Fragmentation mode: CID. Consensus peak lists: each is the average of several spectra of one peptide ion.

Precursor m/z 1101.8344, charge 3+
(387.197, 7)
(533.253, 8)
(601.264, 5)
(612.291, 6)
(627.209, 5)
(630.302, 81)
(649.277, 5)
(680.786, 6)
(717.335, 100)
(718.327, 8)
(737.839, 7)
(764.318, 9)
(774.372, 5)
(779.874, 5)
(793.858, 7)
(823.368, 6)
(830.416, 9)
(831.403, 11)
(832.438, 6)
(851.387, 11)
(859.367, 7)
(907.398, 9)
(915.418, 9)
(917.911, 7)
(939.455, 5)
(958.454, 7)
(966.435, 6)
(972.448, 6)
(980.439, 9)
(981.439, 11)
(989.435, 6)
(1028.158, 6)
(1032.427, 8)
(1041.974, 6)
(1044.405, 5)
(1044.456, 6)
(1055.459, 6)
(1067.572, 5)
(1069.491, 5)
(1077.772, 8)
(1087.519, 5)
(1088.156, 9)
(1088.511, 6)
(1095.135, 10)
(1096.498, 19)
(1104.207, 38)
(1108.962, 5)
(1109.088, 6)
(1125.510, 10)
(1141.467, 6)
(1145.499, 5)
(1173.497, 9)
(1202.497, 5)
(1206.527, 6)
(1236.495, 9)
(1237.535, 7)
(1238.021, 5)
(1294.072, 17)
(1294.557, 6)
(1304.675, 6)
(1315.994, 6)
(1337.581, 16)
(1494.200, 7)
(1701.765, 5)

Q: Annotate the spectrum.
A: y4 533.253 | b5 601.264 | y5-H2O 612.291 | y5 630.302 | b11++ 680.786 | y6 717.335 | y6 13C 718.327 | y12++ 737.839 | b6 764.318 | b13++ 793.858 | y7 830.416 | y14++ 859.367 | y15-NH3++ 907.398 | b15++ 915.418 | y8 958.454 | y16++ 972.448 | b17++ 1044.456 | b8 1055.459 | y9-H2O 1069.491 | y9 1087.519 | y9 13C 1088.511 | b18++ 1108.962 | b19++ 1173.497 | b9 1202.497 | y20++ 1206.527 | b20++ 1237.535 | b20++ 13C 1238.021 | b21++ 1294.072 | b21++ 13C 1294.557 | b22++ 1337.581

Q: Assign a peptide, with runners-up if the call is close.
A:
1) MKPEDYQYFGTLLNEEEEEQLSPEEQK (99%)

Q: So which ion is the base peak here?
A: m/z 717.335, ion y6, the last 6 residues (SPEEQK), charge 1+.

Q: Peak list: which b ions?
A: b5, b6, b8, b9, b11, b13, b15, b17, b18, b19, b20, b21 and b22.

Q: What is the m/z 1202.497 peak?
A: You are looking at b9 at m/z 1202.497, which corresponds to the first 9 residues (MKPEDYQYF), charge 1+.

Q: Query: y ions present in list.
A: y4, y5, y6, y7, y8, y9, y12, y14, y16 and y20.